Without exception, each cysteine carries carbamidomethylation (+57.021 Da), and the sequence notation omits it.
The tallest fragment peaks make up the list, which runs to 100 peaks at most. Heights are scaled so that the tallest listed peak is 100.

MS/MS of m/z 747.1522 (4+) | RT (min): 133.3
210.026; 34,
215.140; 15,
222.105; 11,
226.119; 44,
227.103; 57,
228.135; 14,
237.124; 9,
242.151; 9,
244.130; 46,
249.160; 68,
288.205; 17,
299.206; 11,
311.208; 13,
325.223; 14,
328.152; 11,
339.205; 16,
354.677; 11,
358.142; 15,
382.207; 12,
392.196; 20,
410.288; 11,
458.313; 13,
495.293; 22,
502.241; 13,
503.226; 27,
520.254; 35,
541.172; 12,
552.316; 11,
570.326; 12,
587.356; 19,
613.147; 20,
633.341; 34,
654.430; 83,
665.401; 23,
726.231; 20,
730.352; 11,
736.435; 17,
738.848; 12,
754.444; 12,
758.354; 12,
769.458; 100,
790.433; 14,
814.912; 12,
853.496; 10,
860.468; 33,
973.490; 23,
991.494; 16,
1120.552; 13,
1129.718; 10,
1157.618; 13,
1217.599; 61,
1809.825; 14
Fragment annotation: 1217.60 [y10+], 244.13 [b3+], 226.12 [b3-H2O+], 520.25 [y4+], 633.34 [y5+], 860.47 [y7+], 503.23 [y4-NH3+], 665.40 [b8-H2O+], 495.29 [b6-H2O+], 392.20 [y3+], 587.36 [PVKYV internal], 736.44 [b9-H2O+], 339.21 [b4-H2O+], 358.14 [PEM internal], 325.22 [PVK internal], 1120.55 [y9+], 502.24 [y4-H2O+], 754.44 [b9+], 570.33 [b7+], 730.35 [y6-NH3+], 552.32 [b7-H2O+], 328.15 [PET internal], 242.15 [GIA internal]
Plausible peptides:
* AATLGVGIAPETTPVKYVPEMLNIQNMK | 90%
Modified residues: none | Chemical formula: C133H221N33O40S2 | Calculated mass: 2984.5715 Da | Bonds covered: 9 of 27 | Protein match: Uncharacterized protein (LtaPh_2824300, A0A640KLN4) | Position in protein: 11-38 | Species: Leishmania tarentolae | Neutral mass: 2984.580 Da

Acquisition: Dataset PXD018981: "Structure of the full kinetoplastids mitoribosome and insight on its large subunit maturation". Species in the dataset: Leishmania tarentolae and Trypanosoma cruzi cruzi. Cleavage enzyme: trypsin. The spectra were recorded on Q Exactive.